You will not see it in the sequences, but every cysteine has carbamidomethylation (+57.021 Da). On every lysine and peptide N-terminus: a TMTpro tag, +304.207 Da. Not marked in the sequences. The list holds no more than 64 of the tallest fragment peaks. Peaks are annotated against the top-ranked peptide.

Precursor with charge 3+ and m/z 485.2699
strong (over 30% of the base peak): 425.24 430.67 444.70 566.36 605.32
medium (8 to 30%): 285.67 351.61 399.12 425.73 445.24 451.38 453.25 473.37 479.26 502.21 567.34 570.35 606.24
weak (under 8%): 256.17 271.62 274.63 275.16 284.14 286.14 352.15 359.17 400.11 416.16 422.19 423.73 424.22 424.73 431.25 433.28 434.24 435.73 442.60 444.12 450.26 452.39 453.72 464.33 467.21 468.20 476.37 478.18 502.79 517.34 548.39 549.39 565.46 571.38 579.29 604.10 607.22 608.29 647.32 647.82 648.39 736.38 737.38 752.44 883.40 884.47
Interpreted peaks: {"451.38": "y1", "566.36": "y2", "752.44": "y3", "425.24": "y4^2+", "605.32": "b3", "351.61": "b4^2+", "444.70": "b5^2+", "502.21": "b6^2+", "548.39": "y2-H2O", "479.26": "precursor-H2O^3+", "452.39": "y1 13C", "567.34": "y2 13C", "606.24": "b3 13C"}
Ranking:
- DGQPWDK (confidence 98%)
Formula: C53[13C]14H102N12[15N]4O19 | Calculated mass: 1452.7858 Da | Precursor mass error: +1.4 ppm | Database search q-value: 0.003 | Protein match: GH64 domain-containing protein (KY5_7068c, A0A291QKP8) | Protein's organism: Streptomyces formicae | Order not fixed by the main ion series: D1-Q3

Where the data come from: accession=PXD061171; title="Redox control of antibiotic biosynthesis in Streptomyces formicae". The sample was taken from Streptomyces formicae. Conditions of this sample: material: whole-cell biomass; medium: SFM agar; time: 5 days growth. Digest: trypsin. Mass spectrometer: Orbitrap Eclipse. Fragmentation method: CID. Fragment tolerance: 0.5 m/z.